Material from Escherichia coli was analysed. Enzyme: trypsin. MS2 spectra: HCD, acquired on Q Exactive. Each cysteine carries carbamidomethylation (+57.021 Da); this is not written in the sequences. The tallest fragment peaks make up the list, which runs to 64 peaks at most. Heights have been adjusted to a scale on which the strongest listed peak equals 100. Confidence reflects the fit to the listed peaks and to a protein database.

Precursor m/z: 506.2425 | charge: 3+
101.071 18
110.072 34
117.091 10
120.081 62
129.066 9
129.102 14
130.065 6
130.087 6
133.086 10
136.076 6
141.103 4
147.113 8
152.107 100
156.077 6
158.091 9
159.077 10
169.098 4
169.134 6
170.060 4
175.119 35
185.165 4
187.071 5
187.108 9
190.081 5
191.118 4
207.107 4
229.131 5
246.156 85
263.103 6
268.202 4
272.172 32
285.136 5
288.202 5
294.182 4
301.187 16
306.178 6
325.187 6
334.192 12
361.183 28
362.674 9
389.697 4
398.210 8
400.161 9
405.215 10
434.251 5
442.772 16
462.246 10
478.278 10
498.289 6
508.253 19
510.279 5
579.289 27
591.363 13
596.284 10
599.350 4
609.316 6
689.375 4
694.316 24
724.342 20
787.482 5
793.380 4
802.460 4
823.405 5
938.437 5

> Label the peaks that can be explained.
246.156 -> y2, 120.081 -> Imm-F, 175.119 -> y1, 110.072 -> Imm-H, 361.183 -> y3, 579.289 -> y5, 694.316 -> y6, 724.342 -> b6, 508.253 -> y4, 101.071 -> a2, 596.284 -> int. K(cr)HFD, 159.077 -> int. DA-CO, 462.246 -> b4, 158.091 -> y1-NH3, 400.161 -> int. HFD, 129.066 -> b2, 362.674 -> b6 2+, 263.103 -> int. FD, 609.316 -> b5, 325.187 -> b3, 187.071 -> int. DA, 229.131 -> y2-NH3, 938.437 -> b8, 434.251 -> a4, 823.405 -> b7, 285.136 -> int. HF, 793.380 -> y7

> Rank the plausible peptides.
GAK(cr)HFDVDAFDAR, probability 99%

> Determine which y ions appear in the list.
y1, y2, y3, y4, y5, y6 and y7.